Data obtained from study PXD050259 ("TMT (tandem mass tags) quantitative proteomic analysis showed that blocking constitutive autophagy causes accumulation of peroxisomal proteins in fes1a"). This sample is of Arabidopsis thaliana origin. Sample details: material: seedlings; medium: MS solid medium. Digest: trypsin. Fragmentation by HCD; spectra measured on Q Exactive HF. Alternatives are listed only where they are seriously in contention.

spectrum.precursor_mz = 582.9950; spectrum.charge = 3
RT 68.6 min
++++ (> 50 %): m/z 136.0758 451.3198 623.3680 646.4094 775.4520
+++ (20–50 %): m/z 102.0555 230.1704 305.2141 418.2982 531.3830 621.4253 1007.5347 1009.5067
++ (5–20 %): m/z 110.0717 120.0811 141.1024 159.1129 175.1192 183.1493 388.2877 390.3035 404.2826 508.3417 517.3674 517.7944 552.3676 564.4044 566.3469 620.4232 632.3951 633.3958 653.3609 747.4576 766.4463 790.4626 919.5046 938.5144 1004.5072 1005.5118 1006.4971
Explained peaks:
  102.0555 imm. E
  136.0758 imm. Y
  305.2141 whole tag
  390.3035 a1
  418.2982 b1
  451.3198 y1
  531.3830 b2
  566.3469 y2
  623.3680 y3
  646.4094 b3
  747.4576 a4
  775.4520 b4
  938.5144 b5
  1007.5347 b6-18
Shortlist:
* (tmtpro)-ILDEYSVGDK(tmtpro) (99%)
Share of listed intensity explained: 61%; Precursor neutral mass: 1745.963 Da; Residues whose order the peaks leave open: S6-V7